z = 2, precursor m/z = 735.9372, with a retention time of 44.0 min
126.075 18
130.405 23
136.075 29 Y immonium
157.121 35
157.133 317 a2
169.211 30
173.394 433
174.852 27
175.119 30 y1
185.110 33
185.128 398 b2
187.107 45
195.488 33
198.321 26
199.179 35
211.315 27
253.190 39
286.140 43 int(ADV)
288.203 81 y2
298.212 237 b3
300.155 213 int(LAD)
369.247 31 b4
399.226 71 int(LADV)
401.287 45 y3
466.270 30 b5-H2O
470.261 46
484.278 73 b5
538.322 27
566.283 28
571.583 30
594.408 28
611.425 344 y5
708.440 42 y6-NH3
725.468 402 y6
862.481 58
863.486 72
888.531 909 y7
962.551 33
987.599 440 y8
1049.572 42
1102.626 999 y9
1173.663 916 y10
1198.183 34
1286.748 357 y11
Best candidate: AILADVYNPLILR, probability 0.99
Monoisotopic mass: 1469.8606 Da
Error: -0.5 ppm
Bonds covered: 10 of 12
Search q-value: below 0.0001
Taxon: Ferrimicrobium acidiphilum
Precursor neutral mass: 1469.860 Da
Peptide ends: one end was not made by the enzyme
Stretches of unproven order: A1-I2, P9-L10

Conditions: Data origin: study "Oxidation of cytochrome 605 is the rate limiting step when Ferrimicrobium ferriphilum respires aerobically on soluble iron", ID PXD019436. Organism: Ferrimicrobium acidiphilum DSM 19497. Sample conditions: run type: fraction series; strain: DSM 19497; material: cells; fraction: basic reverse phase fraction 03. Proteins were digested with trypsin. Fragment spectra were generated by HCD and measured on Orbitrap Fusion.